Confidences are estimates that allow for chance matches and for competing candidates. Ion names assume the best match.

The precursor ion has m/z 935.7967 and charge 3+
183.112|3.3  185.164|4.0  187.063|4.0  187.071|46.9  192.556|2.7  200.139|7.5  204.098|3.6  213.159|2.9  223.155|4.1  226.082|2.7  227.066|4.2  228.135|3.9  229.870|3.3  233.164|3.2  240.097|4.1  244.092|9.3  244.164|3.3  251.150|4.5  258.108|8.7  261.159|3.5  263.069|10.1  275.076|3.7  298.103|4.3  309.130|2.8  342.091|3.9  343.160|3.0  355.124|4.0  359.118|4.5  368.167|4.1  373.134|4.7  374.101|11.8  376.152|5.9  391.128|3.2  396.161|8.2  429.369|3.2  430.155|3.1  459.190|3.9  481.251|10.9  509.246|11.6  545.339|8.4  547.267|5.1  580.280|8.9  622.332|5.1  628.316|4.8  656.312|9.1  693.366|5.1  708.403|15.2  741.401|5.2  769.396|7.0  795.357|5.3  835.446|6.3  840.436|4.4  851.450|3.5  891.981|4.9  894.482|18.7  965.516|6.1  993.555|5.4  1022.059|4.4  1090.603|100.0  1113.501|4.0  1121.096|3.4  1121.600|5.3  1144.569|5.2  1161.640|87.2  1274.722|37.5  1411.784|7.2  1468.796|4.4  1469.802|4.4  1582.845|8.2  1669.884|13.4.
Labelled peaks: 185.164 [internal-VL-CO]; 187.071 [b2]; 213.159 [internal-VL]; 223.155 [internal-HI-CO]; 233.164 [internal-LF-CO]; 240.097 [b3-H2O]; 244.092 [internal-DQ]; 251.150 [internal-HI]; 258.108 [b3]; 261.159 [internal-LF]; 263.069 [internal-DM[Oxidation]]; 309.130 [internal-NGH]; 355.124 [b4-H2O]; 359.118 [internal-DQD]; 373.134 [b4]; 376.152 [internal-DM[Oxidation]L]; 391.128 [internal-QDM[Oxidation]]; 396.161 [internal-SNGH]; 430.155 [internal-ADQD]; 545.339 [y5]; 708.403 [y6]; 835.446 [y15++]; 891.981 [y16++]; 894.482 [y7]; 965.516 [y17++]; 993.555 [y8]; 1022.059 [y18++]; 1090.603 [y9]; 1144.569 [y20-NH3++]; 1161.640 [y10]; 1274.722 [y11]; 1411.784 [y12]; 1468.796 [y13]; 1469.802 [y13 13C]; 1582.845 [y14]; 1669.884 [y15]
Possible peptides:
  GEADQDM[Oxidation]LFLSNGHIAPVWYSVLAR (confidence 99%)
Explained intensity: 73%; Bond coverage: 17 of 24; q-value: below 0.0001; Protein match: Transketolase, N-terminal subunit (CT0963, Q8KDT1); Protein positions: 75-99; Taxon: Chlorobaculum tepidum; Residues whose order the peaks leave open: G1-E2, Q5-M7, S21-R25

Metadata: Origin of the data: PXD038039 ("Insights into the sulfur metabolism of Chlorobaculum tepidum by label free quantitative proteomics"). This sample is of Chlorobaculum tepidum TLS origin. The sample: material: whole cell lysate; time: 40 hours post incubation. Digestion protease: trypsin. MS/MS fragmentation: HCD.